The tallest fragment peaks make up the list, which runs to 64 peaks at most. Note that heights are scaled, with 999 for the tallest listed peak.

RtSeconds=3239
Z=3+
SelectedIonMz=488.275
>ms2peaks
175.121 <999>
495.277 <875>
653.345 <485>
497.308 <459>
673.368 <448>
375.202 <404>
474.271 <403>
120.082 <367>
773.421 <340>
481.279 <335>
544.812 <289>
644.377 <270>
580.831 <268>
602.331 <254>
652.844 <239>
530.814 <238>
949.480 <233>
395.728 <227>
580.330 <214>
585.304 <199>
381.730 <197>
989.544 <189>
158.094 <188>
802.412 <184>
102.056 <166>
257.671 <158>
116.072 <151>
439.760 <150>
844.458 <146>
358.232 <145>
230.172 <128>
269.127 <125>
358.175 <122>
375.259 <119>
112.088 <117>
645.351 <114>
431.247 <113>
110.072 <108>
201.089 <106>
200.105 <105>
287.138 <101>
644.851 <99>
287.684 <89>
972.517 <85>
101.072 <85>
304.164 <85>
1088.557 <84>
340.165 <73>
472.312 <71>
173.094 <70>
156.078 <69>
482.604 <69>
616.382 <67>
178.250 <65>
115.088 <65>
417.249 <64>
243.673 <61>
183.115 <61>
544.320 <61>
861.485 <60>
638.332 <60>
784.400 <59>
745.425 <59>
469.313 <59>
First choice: (+229.16)-QRFEAQVAER, very strong
Modified residues: a TMT 6/10/11-plex tag on the N-terminus | Molecular formula: C60[13C]4H104N19[15N]O19 | Monoisotopic mass: 1461.7891 Da | Backbone bonds with an ion: 9 of 9 | Species: Desulfitobacterium hafniense | Precursor neutral mass: 1461.803 Da | Order not fixed by the main ion series: none
Fragment assignments:
immonium Q 101.07
immonium E 102.06
immonium R-NH3 112.09
immonium F 120.08
y1-NH3 158.09
EA-CO internal 173.09
y1 175.12
AQ internal 200.11
EA internal 201.09
cleaved tag 230.17
b2²⁺ 257.67
y2-NH3 287.14
y2 304.16
y3-NH3 358.18
b1 358.23
y3 375.20
b4²⁺ 395.73
b5²⁺ 431.25
y4 474.27
p-NH3³⁺ 482.60
b6²⁺ 495.28
b2-NH3 497.31
b7²⁺ 544.81
b8²⁺ 580.33
b8²⁺ 13C 580.83
y5-NH3 585.30
y5 602.33
b3-NH3 644.38
b9²⁺ 644.85
b9²⁺ 13C 645.35
y6 673.37
b4-NH3 773.42
y7-H2O 784.40
y7 802.41
b5-NH3 844.46
b5 861.49
y8 949.48
b6-NH3 972.52
b6 989.54
y9-NH3 1088.56

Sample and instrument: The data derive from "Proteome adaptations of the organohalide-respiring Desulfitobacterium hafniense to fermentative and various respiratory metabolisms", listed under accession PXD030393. This one is from Desulfitobacterium hafniense DCB-2. Sample conditions: strain: DCB-2; material: cells; extract: OFF-Gel peptide fraction; fraction: 08. Enzymatic digestion was performed using trypsin. Spectra from Orbitrap Fusion Lumos, fragmentation method HCD.